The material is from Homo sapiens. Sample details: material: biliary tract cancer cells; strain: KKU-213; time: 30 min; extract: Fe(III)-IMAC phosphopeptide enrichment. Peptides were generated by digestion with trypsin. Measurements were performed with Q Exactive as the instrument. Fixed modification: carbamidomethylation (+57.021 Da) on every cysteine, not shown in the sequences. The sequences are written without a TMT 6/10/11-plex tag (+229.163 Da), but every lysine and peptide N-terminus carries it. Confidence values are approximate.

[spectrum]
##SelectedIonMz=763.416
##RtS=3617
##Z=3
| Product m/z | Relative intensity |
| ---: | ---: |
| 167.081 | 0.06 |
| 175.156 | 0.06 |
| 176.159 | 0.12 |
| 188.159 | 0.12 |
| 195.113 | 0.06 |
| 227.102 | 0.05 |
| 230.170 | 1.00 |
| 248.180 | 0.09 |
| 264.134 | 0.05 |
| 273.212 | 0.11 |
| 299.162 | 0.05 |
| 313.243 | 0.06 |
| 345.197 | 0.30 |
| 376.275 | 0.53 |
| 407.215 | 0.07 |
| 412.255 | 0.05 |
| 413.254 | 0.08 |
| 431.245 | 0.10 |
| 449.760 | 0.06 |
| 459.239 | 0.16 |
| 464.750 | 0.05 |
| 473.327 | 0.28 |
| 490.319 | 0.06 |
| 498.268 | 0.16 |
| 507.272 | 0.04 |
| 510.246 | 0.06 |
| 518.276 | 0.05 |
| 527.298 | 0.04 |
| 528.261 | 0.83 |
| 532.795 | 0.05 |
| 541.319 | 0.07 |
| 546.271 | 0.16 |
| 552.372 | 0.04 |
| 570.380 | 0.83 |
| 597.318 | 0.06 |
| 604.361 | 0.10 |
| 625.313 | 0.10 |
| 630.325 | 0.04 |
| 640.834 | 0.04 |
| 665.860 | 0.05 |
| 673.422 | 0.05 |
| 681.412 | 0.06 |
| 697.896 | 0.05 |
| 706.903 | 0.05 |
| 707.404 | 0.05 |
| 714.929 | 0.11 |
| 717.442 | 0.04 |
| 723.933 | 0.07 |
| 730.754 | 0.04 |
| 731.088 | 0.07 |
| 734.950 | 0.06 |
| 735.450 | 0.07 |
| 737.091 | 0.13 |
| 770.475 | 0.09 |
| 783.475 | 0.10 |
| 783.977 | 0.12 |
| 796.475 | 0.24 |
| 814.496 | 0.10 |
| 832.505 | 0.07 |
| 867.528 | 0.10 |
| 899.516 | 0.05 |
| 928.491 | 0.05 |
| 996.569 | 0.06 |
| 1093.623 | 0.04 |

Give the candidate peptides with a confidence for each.
DNS(ph)PPPAFKPEPPK 99%

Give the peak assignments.
y(1)+ +K at 376.275 | y(2)+ +P at 473.327 | y(3)+ +P at 570.380 | y(5)+ +PE at 796.475 | y(9)++ at 734.950 | y(10)++ +P at 783.475 | b(1)+ +D at 345.197 | b(2)+ +N at 459.239 | y(3)-H2O+ at 552.372 | y(4)-H2O+ at 681.412 | b(3)-H3PO4+ at 528.261 | b(4)-H3PO4+ at 625.313 | b(9)-H3PO4++ at 697.896 | a(2)+ at 431.245 | prec-H3PO4+++ at 730.754 | internal PP at 195.113 | internal PE at 227.102 | internal PAFK at 673.422 | internal PPAFK at 770.475 | internal PPPAFK at 867.528 | internal PAFKPE at 899.516 | tag ion at 230.170 | prec-H3PO4+++ iso1 at 731.088 | y(9)++ iso1 at 735.450 | y(10)++ iso1 at 783.977

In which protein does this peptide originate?
Tight junction protein 2 (TJP2, Q9UDY2), residues 984 to 997.

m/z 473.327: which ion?
The m/z 473.327 peak is y(2)+, meaning the last 2 residues (PK), charge 1+.

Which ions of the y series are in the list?
y1, y2, y3, y5, y9 and y10.

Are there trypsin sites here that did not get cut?
It has none.